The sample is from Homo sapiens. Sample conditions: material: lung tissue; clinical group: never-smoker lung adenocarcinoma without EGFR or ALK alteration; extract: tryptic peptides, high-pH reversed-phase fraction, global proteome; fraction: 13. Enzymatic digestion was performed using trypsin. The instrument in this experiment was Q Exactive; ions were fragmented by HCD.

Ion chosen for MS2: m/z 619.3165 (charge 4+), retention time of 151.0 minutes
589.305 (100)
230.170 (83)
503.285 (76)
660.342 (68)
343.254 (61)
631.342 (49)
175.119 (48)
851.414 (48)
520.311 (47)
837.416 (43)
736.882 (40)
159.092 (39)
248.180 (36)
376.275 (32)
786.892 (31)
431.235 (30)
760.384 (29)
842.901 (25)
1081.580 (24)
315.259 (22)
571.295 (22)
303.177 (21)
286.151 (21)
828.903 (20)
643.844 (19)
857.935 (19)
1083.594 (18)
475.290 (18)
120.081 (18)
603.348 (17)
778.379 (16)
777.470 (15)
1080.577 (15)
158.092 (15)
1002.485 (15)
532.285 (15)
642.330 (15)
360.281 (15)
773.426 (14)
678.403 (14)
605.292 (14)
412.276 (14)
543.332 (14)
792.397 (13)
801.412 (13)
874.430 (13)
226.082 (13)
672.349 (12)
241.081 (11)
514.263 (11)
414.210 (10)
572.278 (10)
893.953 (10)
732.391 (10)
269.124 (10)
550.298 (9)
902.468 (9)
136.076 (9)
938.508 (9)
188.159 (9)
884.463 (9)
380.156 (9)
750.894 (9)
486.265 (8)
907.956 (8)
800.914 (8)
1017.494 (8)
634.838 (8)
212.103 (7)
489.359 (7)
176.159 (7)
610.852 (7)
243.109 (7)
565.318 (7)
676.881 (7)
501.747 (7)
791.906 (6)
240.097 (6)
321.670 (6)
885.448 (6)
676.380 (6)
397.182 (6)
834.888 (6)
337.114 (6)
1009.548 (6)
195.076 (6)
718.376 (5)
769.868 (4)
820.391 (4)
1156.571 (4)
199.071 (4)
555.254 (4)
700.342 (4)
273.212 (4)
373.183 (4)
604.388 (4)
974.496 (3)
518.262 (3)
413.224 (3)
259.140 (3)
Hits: {"(+229.16)-LC(+57.02)QENQWLRDELAGTQQR": "secure, 99%"}
Cleavages seen: 16 of 17 | From protein: Kinesin light chain 4 (KLC4, Q9NSK0) | Organism: Homo sapiens | Precursor neutral mass: 2473.237 Da | Residues whose order the peaks leave open: L8-R9
Ions assigned: y(1)-NH3+ at 158.09; imm(W) at 159.09; y(1)+ at 175.12; cleaved tag at 230.17; internal-NQ at 243.11; y(2)-NH3+ at 286.15; y(2)+ at 303.18; a(1)+ at 315.26; y(6)-H2O++ at 321.67; b(1)+ at 343.25; y(3)-H2O+ at 413.22; y(3)-NH3+ at 414.21; y(3)+ at 431.24; a(2)+ at 475.29; b(2)+ at 503.29; internal-LRDE at 514.26; y(4)+ at 532.29; y(5)-H2O+ at 571.30; y(5)-NH3+ at 572.28; y(5)+ at 589.31; a(3)+ at 603.35; b(3)+ at 631.34; y(11)-H2O++ at 634.84; y(6)-H2O+ at 642.33; y(11)++ at 643.84; y(6)+ at 660.34; a(4)+ at 732.39; y(12)++ at 736.88; b(4)+ at 760.38; y(7)+ at 773.43; b(10)-NH3++ at 778.38; b(10)++ at 786.89; y(13)-H2O++ at 791.91; y(13)-NH3++ at 792.40; y(13)++ at 800.91; y(13)++ isotope at 801.41; b(11)-NH3++ at 842.90; b(11)++ at 851.41; y(14)++ at 857.94; b(5)+ at 874.43; y(8)-H2O+ at 884.46; y(8)-NH3+ at 885.45; y(8)+ at 902.47; b(12)++ at 907.96; a(6)+ at 974.50; b(6)+ at 1002.49; y(9)+ at 1017.49; y(10)-NH3+ at 1156.57